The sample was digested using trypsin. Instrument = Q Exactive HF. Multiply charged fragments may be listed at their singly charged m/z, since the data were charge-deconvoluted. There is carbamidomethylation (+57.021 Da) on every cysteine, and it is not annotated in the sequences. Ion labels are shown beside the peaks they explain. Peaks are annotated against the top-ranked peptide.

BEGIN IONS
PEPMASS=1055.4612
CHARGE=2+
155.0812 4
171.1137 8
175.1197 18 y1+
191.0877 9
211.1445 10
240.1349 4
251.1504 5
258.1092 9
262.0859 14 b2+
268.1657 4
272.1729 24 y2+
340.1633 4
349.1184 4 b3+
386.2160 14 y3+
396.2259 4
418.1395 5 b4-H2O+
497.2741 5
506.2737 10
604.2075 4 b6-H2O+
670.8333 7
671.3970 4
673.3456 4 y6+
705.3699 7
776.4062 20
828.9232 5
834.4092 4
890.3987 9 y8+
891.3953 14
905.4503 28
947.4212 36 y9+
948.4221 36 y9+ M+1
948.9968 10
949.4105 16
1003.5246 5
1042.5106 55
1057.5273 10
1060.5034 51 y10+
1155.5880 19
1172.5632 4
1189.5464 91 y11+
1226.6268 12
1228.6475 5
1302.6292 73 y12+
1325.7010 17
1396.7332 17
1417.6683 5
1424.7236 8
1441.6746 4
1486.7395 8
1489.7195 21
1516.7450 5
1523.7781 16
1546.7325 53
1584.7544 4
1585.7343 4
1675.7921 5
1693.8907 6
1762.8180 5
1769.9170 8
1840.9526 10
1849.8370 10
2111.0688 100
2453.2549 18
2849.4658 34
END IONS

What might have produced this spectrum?
TCSSEGWIELGGCGMVNPR
Confidence: 99%
Other contenders: none

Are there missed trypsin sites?
No site was missed.

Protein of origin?
Phenylalanine--tRNA ligase alpha subunit (pheS, A0ABY3ZAG5), residues 304 to 322.